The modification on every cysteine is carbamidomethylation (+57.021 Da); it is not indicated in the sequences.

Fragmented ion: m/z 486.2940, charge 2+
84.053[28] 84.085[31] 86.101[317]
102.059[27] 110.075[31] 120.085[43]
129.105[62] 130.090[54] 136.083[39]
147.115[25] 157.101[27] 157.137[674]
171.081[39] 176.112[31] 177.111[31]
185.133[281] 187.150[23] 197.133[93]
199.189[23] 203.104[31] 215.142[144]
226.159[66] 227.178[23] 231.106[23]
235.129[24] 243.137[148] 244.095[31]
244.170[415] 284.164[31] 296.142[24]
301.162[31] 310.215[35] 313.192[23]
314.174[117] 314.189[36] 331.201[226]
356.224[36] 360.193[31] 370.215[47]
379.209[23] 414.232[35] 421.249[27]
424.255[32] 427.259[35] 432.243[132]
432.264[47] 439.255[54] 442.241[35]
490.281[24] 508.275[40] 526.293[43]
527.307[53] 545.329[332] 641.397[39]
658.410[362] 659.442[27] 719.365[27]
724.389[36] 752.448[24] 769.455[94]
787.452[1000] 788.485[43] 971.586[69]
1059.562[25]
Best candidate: AIEILTSPK (99%)
PTMs: none
Chemical formula: C44H78N10O14
Mass error: +3.6 ppm
Matched intensity: 71%
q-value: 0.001
Taxon: Schistosoma haematobium
Order not fixed by the main ion series: A1-I2
Labelled peaks:
84.053[28][none] 84.085[31][none] 86.101[317][none]
102.059[27][none] 110.075[31][none] 120.085[43][none]
129.105[62][none] 130.090[54][y1-NH3] 136.083[39][none]
147.115[25][y1] 157.101[27][none] 157.137[674][a2]
171.081[39][none] 176.112[31][none] 177.111[31][none]
185.133[281][b2] 187.150[23][none] 197.133[93][none]
199.189[23][none] 203.104[31][none] 215.142[144][LT internal]
226.159[66][y2-H2O] 227.178[23][IL internal] 231.106[23][none]
235.129[24][none] 243.137[148][IE internal] 244.095[31][none]
244.170[415][y2] 284.164[31][none] 296.142[24][none]
301.162[31][none] 310.215[35][none] 313.192[23][y3-H2O]
314.174[117][b3] 314.189[36][none] 331.201[226][y3]
356.224[36][IEI internal] 360.193[31][none] 370.215[47][none]
379.209[23][none] 414.232[35][y4-H2O] 421.249[27][none]
424.255[32][none] 427.259[35][b4] 432.243[132][y4]
432.264[47][none] 439.255[54][none] 442.241[35][none]
490.281[24][none] 508.275[40][none] 526.293[43][none]
527.307[53][none] 545.329[332][y5] 641.397[39][b6]
658.410[362][y6] 659.442[27][none] 719.365[27][none]
724.389[36][none] 752.448[24][none] 769.455[94][y7-H2O]
787.452[1000][y7] 788.485[43][none] 971.586[69][parent]
1059.562[25][none]

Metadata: The sample under study is from Schistosoma haematobium. Experimental condition: run type: fraction series; strain: Egyptian strain; extract: OFFGEL fraction, trypsin digest; fraction: 9. Protease for the digest: trypsin. The measurements were made on TripleTOF 5600.